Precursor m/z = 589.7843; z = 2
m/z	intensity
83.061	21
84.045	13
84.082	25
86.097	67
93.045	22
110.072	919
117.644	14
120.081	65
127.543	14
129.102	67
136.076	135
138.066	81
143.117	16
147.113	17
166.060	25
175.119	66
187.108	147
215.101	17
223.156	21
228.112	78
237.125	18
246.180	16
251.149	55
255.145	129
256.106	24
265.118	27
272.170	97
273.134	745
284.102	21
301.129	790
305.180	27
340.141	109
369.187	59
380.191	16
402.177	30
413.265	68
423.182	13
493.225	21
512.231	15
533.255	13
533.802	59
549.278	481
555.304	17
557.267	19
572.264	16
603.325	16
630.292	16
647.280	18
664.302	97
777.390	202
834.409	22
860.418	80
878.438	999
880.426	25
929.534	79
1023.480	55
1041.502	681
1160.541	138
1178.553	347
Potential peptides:
1. HYTIDYNPR [0.99]
Modified residues: none
Calculated mass: 1177.5516 Da
Intensity explained: 81%
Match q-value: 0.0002
Source protein: Linoleate diol synthase (SMACR_09193, A0A8S9A3N1)
Species: Sordaria macrospora
Observed mass: 1177.554 Da
Assigned peaks: 86.097: imm L/I; 110.072: imm H; 136.076: imm Y; 175.119: y1; 237.125: int YT-28; 255.145: y2-17; 265.118: int YT; 272.170: y2; 273.134: a2; 301.129: b2; 369.187: y3-17; 380.191: y6-18^2; 402.177: b3; 549.278: y4; 630.292: b5; 647.280: y5-17; 664.302: y5; 777.390: y6; 860.418: y7-18; 878.438: y7; 1023.480: y8-18; 1041.502: y8; 1178.553: p

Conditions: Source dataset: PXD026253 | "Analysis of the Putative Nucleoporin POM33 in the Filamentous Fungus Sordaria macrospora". Organism(s): Sordaria macrospora. Sample details: material: mycelium; medium: biomalt maize medium (BMM), liquid; time: 3 days growth; extract: anti-TagRFP-T pulldown, in-gel tryptic digest. The peptides come from proteins digested with trypsin. The instrument was Q Exactive HF. Note that fragments of known charge are reported as if singly charged.